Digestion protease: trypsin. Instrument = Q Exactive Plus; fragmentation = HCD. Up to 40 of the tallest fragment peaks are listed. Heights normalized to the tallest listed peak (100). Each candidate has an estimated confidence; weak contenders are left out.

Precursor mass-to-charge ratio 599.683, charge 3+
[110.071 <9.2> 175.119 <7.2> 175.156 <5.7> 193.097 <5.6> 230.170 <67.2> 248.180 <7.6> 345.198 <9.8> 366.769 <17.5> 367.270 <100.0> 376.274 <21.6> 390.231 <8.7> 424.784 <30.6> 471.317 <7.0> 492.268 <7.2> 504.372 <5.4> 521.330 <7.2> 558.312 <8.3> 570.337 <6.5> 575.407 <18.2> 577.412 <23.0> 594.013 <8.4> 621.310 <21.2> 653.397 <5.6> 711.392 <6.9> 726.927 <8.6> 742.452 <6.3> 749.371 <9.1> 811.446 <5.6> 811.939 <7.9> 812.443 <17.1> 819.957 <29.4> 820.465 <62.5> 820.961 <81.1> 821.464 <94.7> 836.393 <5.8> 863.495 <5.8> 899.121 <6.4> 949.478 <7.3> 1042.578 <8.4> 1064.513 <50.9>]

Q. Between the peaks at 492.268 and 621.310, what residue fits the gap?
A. Here the gap is 129.042, a match for glutamate (E) with its residue mass of 129.043.

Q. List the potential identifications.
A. (tmt)-DFEQSLN(deam)K(tmt)K(tmt), very high

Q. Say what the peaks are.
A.
  367.27 y2 2+
  230.17 whole tag
  1064.51 b7
  424.78 y3 2+
  376.27 y1
  621.31 b3
  345.20 b1
  749.37 b4
  726.93 y8 2+
  594.01 precursor-NH3 3+
  949.48 b6
  492.27 b2
  711.39 b8 2+
  836.39 b5
  653.40 y7 2+